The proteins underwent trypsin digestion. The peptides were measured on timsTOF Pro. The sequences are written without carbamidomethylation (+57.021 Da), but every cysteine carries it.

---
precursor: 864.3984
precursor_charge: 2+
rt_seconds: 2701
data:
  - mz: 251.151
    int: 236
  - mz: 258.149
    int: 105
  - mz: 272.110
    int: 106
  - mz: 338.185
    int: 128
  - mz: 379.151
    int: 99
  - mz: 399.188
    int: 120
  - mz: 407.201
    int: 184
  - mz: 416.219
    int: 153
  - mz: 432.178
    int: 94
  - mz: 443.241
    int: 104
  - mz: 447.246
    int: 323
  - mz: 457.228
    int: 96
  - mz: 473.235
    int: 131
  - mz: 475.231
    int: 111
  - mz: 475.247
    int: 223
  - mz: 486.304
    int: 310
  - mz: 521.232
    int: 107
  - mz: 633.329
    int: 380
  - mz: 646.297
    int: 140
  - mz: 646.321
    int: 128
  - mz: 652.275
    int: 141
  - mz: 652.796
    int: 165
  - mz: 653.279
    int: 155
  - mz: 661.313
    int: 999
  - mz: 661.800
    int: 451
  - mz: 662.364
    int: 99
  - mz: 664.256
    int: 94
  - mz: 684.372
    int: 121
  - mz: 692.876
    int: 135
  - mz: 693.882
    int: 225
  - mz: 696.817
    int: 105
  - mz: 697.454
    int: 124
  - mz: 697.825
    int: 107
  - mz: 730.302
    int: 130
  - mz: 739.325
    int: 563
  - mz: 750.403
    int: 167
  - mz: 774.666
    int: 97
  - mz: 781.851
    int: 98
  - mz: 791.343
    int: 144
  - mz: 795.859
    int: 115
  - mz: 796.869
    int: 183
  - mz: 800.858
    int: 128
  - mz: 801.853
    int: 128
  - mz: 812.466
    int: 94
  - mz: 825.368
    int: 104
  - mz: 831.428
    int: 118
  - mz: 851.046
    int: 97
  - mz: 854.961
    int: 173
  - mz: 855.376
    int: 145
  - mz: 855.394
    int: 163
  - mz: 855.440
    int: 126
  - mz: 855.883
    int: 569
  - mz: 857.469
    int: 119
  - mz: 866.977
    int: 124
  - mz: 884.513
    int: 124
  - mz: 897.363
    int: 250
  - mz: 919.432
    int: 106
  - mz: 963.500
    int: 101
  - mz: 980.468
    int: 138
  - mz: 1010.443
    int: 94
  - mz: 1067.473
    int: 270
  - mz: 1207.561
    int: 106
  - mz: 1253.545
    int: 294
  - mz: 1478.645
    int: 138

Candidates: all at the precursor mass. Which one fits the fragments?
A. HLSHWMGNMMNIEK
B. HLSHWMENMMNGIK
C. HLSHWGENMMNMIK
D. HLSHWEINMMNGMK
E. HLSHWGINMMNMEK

Candidate E, HLSHWGINMMNMEK. The matched b and y ions number 9 for A, 9 for B, 10 for C, 9 for D and 18 for E.

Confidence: 0.99
Fragment annotation: 661.313 -> b5; 855.883 -> p-NH3(2+); 739.325 -> y12(2+); 633.329 -> a5; 447.246 -> a4; 1253.545 -> y10; 1067.473 -> y9; 897.363 -> y7; 251.151 -> b2; 475.247 -> b4; 407.201 -> y3; 652.796 -> b11-NH3(2+); 855.394 -> p-H2O(2+); 416.219 -> b7(2+); 791.343 -> b13(2+); 652.275 -> y5; 473.235 -> b8(2+); 338.185 -> b3; 831.428 -> b7; 795.859 -> y13(2+); 521.232 -> y4; 1207.561 -> b10; 258.149 -> y2-H2O; 457.228 -> b4-H2O; 1010.443 -> y8